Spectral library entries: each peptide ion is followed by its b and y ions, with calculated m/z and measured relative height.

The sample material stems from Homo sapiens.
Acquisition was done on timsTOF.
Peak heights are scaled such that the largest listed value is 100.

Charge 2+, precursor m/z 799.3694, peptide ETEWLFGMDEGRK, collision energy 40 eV
[360.140,67] [b3]
[489.278,100] [y4]
[546.219,73] [b4]
[604.305,46] [y5]
[659.304,63] [b5]
[735.345,57] [y6]
[792.367,40] [y7]
[806.372,47] [b6]
[939.435,84] [y8]
[1052.519,28] [y9]
[1238.599,50] [y10]

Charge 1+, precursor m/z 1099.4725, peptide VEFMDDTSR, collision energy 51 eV
[363.199,85] [y3]
[376.187,32] [b3]
[593.253,100] [y5]
[724.293,72] [y6]
[737.281,63] [b6]
[871.361,81] [y7]

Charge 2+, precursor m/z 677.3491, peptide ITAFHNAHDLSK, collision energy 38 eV
[286.176,32] [b3]
[347.229,65] [y3]
[462.256,39] [y4]
[570.303,29] [b5]
[599.315,19] [y5]
[670.352,23] [y6]
[684.346,44] [b6]
[755.383,27] [b7]
[784.395,100] [y7]
[892.442,20] [b8]
[921.454,37] [y8]
[1007.469,43] [b9]
[1068.522,46] [y9]
[1139.559,24] [y10]